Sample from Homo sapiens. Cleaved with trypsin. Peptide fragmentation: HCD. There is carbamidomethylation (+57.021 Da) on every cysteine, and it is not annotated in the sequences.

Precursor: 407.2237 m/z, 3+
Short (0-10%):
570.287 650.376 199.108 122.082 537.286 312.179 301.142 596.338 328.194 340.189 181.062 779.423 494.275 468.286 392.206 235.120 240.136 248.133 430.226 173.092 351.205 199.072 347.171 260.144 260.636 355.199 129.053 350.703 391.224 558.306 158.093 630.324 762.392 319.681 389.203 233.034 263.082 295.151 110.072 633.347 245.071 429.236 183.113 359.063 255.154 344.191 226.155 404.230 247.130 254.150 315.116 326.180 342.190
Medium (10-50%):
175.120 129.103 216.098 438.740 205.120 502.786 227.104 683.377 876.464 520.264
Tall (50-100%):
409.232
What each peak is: 175.120 y1 +R; 312.179 y2 +H; 409.232 y3 +P; 205.120 y3^2; 537.286 y4 +Q; 650.376 y5 +L; 779.423 y6 +E; 876.464 y7 +P; 438.740 y7^2; 502.786 y8^2 +K; 216.098 b2 +SQ; 344.191 b3 +K; 570.287 b5 +PE; 683.377 b6 +L; 342.190 b6^2; 158.093 y1-NH3; 295.151 y2-NH3; 391.224 y3-H2O; 392.206 y3-NH3; 520.264 y4-NH3; 260.636 y4-NH3^2; 633.347 y5-NH3; 762.392 y6-NH3; 430.226 y7-NH3^2; 494.275 y8-NH3^2; 558.306 y9-NH3^2; 199.072 b2-NH3; 326.180 b3-H2O; 199.108 internal PE-CO; 226.155 internal KP; 227.104 internal PE; 235.120 internal PH; 340.189 internal PEL; 355.199 internal KPE; 468.286 internal KPEL; 110.072 immonium H
Call: SQKPELQPHR (prob. 99%)
Formula: C52H86N18O16 | Calculated monoisotopic mass: 1218.6469 Da | Organism: Homo sapiens | Measured neutral mass: 1218.649 Da | Order taken from the database: S1-Q2